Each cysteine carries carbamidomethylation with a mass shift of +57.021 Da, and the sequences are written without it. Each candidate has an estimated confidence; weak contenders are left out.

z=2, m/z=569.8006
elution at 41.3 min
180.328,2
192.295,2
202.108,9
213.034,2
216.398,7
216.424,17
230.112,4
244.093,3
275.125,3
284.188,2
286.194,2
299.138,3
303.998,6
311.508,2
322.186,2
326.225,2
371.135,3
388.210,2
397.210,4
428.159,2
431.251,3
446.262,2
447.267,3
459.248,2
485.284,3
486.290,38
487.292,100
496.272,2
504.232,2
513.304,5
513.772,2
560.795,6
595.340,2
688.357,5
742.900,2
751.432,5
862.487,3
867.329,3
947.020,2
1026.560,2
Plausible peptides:
- QMQGVVVSYK, fairly confident, 90%
Calculated mass: 1137.5852 Da
Precursor error: +1.2 ppm
Source protein: Arrestin 3b, retinal (X-arrestin) isoform X1 (arr3b, A0AC58H749)
Position in protein: 311-320
Order not shown by the fragments: Q1-Q3, G4-V5, S8-K10
Annotated peaks: 371.14 [b_3-NH3], 397.21 [y_3], 428.16 [b_4-NH3], 431.25 [y_8-H2O++], 496.27 [y_4], 560.80 [precursor-H2O++], 595.34 [y_5], 751.43 [y_7]

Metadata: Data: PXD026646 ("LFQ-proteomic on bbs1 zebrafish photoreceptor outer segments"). The sample was sourced from Danio rerio. Recorded for this sample: material: photoreceptor outer segments (retina); genotype: wild type sibling; time: adult, 5 months; extract: sucrose gradient enriched outer segments. Proteins were subjected to digestion with trypsin. The instrument was Q Exactive HF, and the fragmentation method was HCD.